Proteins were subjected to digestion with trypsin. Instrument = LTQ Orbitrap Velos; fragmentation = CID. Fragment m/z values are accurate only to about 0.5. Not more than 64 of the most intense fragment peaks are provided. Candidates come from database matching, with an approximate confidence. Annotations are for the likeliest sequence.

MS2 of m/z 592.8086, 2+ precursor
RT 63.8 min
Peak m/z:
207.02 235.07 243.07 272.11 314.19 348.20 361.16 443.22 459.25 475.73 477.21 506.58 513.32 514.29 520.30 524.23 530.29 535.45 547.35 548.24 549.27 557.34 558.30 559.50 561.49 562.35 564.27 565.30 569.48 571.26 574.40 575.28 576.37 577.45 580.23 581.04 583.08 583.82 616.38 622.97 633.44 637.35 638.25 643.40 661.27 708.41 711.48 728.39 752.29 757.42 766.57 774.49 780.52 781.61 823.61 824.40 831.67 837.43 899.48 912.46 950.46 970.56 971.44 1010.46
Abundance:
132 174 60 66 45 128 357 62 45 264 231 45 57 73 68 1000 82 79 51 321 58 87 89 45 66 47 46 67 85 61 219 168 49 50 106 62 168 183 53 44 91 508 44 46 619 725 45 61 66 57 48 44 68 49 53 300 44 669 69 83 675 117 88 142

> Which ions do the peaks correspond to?
361.16 y2+; 524.23 y3+; 637.35 y4+; 708.41 y5+; 837.43 y6+; 950.46 y7+; 475.73 y7++; 557.34 y8++; 235.07 b2+; 348.20 b3+; 477.21 b4+; 548.24 b5+; 661.27 b6+; 824.40 b7+; 1010.46 b8+; 459.25 b4-H2O+; 530.29 b5-H2O+; 643.40 b6-H2O+; 207.02 a2+; 583.82 prec-H2O++; 549.27 b5+ M+1; 638.25 y4+ M+1

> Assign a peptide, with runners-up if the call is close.
* AYLEALYWR | 99%